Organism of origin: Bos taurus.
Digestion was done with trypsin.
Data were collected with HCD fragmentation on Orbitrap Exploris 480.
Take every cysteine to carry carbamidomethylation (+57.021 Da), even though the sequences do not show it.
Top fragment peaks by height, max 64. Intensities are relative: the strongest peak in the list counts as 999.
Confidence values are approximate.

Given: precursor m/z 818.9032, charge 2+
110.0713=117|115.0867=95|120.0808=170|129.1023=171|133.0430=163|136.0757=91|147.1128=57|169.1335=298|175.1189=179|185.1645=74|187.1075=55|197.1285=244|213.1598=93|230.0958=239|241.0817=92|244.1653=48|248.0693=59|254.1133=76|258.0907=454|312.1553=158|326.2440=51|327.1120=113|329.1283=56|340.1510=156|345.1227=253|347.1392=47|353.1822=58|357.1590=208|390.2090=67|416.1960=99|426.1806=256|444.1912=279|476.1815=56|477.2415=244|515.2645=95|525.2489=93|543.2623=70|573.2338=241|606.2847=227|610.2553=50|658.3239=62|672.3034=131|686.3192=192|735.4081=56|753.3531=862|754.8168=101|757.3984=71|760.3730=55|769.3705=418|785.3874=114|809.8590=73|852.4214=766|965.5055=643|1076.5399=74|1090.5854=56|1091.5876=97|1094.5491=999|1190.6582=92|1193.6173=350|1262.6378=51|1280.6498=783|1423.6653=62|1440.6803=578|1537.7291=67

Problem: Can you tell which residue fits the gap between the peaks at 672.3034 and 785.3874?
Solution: Taking the difference yields 113.0840, in agreement with leucine or isoleucine (L/I), residue mass 113.0841.

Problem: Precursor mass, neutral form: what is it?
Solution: From (m/z − 1.00728) × 2 we get 1635.792 Da.

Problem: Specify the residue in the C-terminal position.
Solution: Arginine (R).

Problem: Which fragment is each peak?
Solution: 175.12 is y1; 390.21 is y4; 477.24 is y5; 606.28 is y6; 753.35 is y7; 852.42 is y8; 965.51 is y9; 1094.55 is y10; 1193.62 is y11; 1280.65 is y12; 1440.68 is y13; 1537.73 is y14; 769.37 is y14^2+; 197.13 is b2; 357.16 is b3; 444.19 is b4; 543.26 is b5; 672.30 is b6; 785.39 is b7; 1076.54 is y10-H2O; 1262.64 is y12-H2O; 1423.67 is y13-NH3; 426.18 is b4-H2O; 525.25 is b5-H2O; 169.13 is a2; 416.20 is a4; 515.26 is a5; 185.16 is internal LV-CO; 187.11 is internal SV; 213.16 is internal LV; 230.10 is internal PC-CO; 248.07 is internal CS; 258.09 is internal PC; 327.11 is internal PCS-H2O; 329.13 is internal CSV-H2O; 345.12 is internal PCS; 347.14 is internal CSV; 476.18 is internal CSVE; 573.23 is internal PCSVE; 686.32 is internal PCSVEL; 120.08 is Imm-F; 133.04 is Imm-C(cam)

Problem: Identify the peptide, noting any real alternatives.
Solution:
1) VPCSVELVFESGSAR [near certain, 99%]

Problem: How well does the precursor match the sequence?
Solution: Compared with the calculated m/z (818.9036), the error amounts to -0.5 ppm.

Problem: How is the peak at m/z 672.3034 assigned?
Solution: For m/z 672.3034, the assignment is b6: the first 6 residues (VPCSVE), charge 1+.

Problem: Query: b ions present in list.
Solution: b2, b3, b4, b5, b6 and b7.